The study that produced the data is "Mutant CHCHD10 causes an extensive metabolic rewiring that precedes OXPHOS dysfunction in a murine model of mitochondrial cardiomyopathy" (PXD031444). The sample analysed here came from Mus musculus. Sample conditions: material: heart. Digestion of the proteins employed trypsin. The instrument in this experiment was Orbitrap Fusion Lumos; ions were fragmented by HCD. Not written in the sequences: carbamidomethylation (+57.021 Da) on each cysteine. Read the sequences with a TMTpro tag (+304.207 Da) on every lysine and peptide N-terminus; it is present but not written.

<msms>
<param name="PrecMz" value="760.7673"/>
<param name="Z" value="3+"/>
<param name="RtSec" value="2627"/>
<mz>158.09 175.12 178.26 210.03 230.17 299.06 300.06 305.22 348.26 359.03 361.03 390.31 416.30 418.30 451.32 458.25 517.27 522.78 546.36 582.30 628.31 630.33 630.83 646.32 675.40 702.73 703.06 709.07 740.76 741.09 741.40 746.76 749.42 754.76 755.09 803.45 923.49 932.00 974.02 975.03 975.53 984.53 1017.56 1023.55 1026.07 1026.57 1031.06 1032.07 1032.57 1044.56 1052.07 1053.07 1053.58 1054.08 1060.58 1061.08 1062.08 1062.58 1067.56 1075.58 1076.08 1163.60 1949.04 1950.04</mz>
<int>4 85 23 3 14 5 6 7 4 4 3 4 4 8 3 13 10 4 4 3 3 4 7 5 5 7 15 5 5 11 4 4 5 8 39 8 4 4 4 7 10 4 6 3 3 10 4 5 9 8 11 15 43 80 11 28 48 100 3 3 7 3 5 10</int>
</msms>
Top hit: LQEKEELRELNDR (0.99)
Modifications: only the fixed ones
Chemical formula: C85[13C]14H168N24[15N]4O32
Theoretical neutral mass: 2279.2731 Da
Mass error: +3.1 ppm
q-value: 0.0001
Residues whose order the peaks leave open: K4-E5, L7-R8, L10-D12
Fragment annotation:
- 158.09: y1-NH3
- 175.12: y1
- 305.22: whole tag
- 390.31: a1
- 418.30: b1
- 458.25: y7^2+
- 517.27: y4
- 522.78: y8^2+
- 546.36: b2
- 628.31: y5-H2O
- 646.32: y5
- 675.40: b3
- 754.76: prec-H2O^3+
- 755.09: prec-NH3^3+
- 803.45: y10^2+
- 923.49: y12-NH3^2+
- 932.00: y12^2+
- 1053.58: b12^2+
- 1054.08: b12^2+ isotope